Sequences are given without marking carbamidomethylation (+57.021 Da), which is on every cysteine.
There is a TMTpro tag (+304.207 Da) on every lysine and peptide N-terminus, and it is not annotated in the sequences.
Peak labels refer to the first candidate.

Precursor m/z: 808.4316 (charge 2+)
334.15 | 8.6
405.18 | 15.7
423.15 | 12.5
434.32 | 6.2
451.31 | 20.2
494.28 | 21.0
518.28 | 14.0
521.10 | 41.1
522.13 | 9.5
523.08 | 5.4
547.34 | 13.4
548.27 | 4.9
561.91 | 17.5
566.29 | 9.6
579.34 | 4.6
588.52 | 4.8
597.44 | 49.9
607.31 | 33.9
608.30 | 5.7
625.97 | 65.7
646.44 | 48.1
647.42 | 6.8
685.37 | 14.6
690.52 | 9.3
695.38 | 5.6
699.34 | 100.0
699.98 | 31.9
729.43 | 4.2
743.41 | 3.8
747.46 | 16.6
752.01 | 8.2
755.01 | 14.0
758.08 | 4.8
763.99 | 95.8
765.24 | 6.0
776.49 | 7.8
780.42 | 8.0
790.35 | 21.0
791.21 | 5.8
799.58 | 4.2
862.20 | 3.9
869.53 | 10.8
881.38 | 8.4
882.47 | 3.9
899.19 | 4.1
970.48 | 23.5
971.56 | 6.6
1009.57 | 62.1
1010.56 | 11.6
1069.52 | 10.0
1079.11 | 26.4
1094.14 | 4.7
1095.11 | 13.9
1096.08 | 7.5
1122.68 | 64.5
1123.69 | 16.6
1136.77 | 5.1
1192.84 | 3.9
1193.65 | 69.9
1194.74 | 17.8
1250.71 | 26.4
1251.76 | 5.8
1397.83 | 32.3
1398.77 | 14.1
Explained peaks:
423.15 → y4
494.28 → y5 +A
607.31 → y6 +L
869.53 → y8 +N(deam)F
970.48 → y9 +T
1069.52 → y10 +V
434.32 → b1 +E
547.34 → b2 +I
646.44 → b3 +V
747.46 → b4 +T
1009.57 → b6 +N(deam)F
1122.68 → b7 +L
1193.65 → b8 +A
1250.71 → b9 +G
1397.83 → b10 +F
405.18 → y4-H2O
729.43 → b4-H2O
799.58 → parent-H2O++
548.27 → b2 isotope
608.30 → y6 isotope
647.42 → b3 isotope
971.56 → y9 isotope
1010.56 → b6 isotope
1123.69 → b7 isotope
1194.74 → b8 isotope
1251.76 → b9 isotope
1398.77 → b10 isotope
Proposed sequence: EIVTN(deam)FLAGFEA (high, 95%)
Elemental formula: C69[13C]7H115N13[15N]2O23 | Theoretical neutral mass: 1614.8466 Da | Intensity explained: 46% | Cleavages seen: 9 of 11 | Protein's organism: Homo sapiens | Precursor neutral mass: 1614.849 Da | Stretches of unproven order: N5-F6, E11-A12

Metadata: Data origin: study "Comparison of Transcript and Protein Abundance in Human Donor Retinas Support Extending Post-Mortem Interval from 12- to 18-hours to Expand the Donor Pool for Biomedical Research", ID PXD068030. The sample material stems from Homo sapiens. Enzyme used for proteolysis: trypsin. Acquisition: CID on Orbitrap Eclipse. Low-resolution MS/MS; allow 0.5 m/z on fragment masses.